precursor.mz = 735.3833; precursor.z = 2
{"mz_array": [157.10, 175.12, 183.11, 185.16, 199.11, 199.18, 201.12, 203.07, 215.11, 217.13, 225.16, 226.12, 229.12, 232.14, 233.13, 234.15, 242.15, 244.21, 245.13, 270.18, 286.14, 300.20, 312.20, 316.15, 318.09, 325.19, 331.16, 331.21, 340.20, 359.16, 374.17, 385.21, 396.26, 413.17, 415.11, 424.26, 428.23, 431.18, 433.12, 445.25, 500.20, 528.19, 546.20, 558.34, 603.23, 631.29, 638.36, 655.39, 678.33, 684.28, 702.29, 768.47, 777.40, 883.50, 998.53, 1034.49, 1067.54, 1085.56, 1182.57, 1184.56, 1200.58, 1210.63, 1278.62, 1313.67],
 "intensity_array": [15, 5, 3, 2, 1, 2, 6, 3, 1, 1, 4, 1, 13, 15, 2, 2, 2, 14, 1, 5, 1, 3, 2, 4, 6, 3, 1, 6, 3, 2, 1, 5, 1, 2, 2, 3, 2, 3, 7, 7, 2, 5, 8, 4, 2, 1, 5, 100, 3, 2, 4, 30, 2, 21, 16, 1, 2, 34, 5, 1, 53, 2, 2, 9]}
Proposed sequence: GVIDSDDLPLNVGR
Assignment confidence: 0.99
Mods: none | Elemental formula: C62H104N18O23 | Precursor mass error: -0.1 ppm | Matched intensity: 83% | Backbone bonds with an ion: 12 of 13 | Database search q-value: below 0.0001 | Protein: 90 kDa heat shock protein, putative (EHI_163480, C4M3S9) | Position in protein: 384-397 | Protein's organism: Entamoeba histolytica | Order taken from the database: G1-V2
Identified fragments: 157.10 -> b(2) | 175.12 -> y(1) | 201.12 -> int(ID-CO) | 203.07 -> int(DS) | 215.11 -> y(2)-NH3 | 229.12 -> int(ID) | 232.14 -> y(2) | 270.18 -> b(3) | 316.15 -> int(IDS) | 318.09 -> int(DSD) | 325.19 -> int(PLN) | 331.21 -> y(3) | 385.21 -> b(4) | 424.26 -> int(PLNV) | 428.23 -> y(4)-NH3 | 431.18 -> int(IDSD) | 433.12 -> int(DSDD) | 445.25 -> y(4) | 558.34 -> y(5) | 638.36 -> y(6)-NH3 | 655.39 -> y(6) | 684.28 -> b(7)-H2O | 702.29 -> b(7) | 768.47 -> y(7) | 883.50 -> y(8) | 998.53 -> y(9) | 1067.54 -> y(10)-H2O | 1085.56 -> y(10) | 1182.57 -> y(11)-H2O | 1200.58 -> y(11) | 1278.62 -> b(13)-NH3 | 1313.67 -> y(12)

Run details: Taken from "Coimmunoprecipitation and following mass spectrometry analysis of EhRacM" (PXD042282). Sample species: Entamoeba histolytica HM-1:IMSS. Conditions of this sample: strain: HM-1:IMSS; material: trophozoites; genotype: empty vector (pEhEx-HA mock); treatment: DSP crosslinking; medium: BIS medium; extract: anti-HA co-immunoprecipitation eluate. Proteins were digested with trypsin. Instrument | Orbitrap Fusion Lumos.